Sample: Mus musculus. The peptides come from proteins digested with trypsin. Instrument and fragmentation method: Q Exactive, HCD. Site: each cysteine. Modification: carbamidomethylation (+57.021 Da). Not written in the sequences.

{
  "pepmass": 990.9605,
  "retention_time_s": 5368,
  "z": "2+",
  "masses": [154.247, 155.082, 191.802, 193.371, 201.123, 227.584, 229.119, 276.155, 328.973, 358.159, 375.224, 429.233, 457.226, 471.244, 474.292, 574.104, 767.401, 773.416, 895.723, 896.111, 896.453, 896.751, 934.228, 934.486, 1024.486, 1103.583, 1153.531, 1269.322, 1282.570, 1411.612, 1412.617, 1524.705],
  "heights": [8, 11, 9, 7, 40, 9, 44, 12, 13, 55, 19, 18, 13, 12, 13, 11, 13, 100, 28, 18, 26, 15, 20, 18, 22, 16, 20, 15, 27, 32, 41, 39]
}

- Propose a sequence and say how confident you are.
  VEEVLEEEEEEYVVEK
Probability correct: 99%
Not ruled out: none close

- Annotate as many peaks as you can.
  201.123 [a2] | 229.119 [b2] | 276.155 [y2] | 358.159 [b3] | 375.224 [y3] | 429.233 [a4] | 457.226 [b4] | 471.244 [int EEVL] | 474.292 [y4] | 1024.486 [y8] | 1153.531 [y9] | 1282.570 [y10] | 1411.612 [y11] | 1412.617 [y11+i] | 1524.705 [y12]

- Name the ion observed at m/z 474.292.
  The peak at m/z 474.292 belongs to y4, i.e. the last 4 residues (VVEK), charge 1+.

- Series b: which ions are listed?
  b2, b3 and b4.